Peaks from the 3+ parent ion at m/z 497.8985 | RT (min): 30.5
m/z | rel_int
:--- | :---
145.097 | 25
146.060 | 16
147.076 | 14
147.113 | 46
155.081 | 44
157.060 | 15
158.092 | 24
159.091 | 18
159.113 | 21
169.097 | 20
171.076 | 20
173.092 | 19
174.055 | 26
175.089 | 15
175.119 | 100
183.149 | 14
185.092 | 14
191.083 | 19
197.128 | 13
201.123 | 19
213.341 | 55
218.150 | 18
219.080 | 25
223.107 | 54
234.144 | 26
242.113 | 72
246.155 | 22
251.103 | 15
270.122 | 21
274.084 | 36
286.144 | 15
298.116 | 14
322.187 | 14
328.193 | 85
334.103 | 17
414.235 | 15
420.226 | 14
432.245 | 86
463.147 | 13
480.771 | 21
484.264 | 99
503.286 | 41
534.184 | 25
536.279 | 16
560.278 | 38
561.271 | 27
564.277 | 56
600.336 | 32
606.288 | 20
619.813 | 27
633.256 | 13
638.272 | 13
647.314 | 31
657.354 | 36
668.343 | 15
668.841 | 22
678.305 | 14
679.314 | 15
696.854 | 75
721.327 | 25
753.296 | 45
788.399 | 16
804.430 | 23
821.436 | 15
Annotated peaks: 147.11 is y1 +K, 234.14 is y2 +S, 432.25 is y4 +PT, 503.29 is y5 +A, 600.34 is y6 +P, 657.35 is y7 +G, 219.08 is b2 +M(+15.99)A, 334.10 is b3 +D, 463.15 is b4 +E, 534.18 is b5 +A, 633.26 is b6 +V, 414.24 is y4-H2O, 155.08 is b2-CH4SO, 191.08 is a2
Candidate sequences:
  M(+15.99)ADEAVCVGPAPTSK | 0.99
Monoisotopic mass: 1490.6745 Da
Precursor mass error: -0.6 ppm
Matched intensity: 23%
Protein: Propionyl-CoA carboxylase alpha chain, mitochondrial (PCCA, P05165)
Protein positions: 105-119
Organism: Homo sapiens
Measured neutral mass: 1490.674 Da
Order taken from the database: M1-A2, C7-V8, P12-T13

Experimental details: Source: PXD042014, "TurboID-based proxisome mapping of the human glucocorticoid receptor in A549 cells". The sample was prepared from Homo sapiens. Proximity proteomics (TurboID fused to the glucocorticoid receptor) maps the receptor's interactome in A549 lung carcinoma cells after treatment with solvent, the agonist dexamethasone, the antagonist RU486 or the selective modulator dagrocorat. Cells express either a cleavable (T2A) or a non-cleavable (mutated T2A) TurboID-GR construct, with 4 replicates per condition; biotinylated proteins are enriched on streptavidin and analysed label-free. Sample conditions: strain: A549; material: cells; extract: streptavidin pull-down of biotinylated proteins. enzyme=trypsin. Run on Q Exactive HF, fragmented with HCD.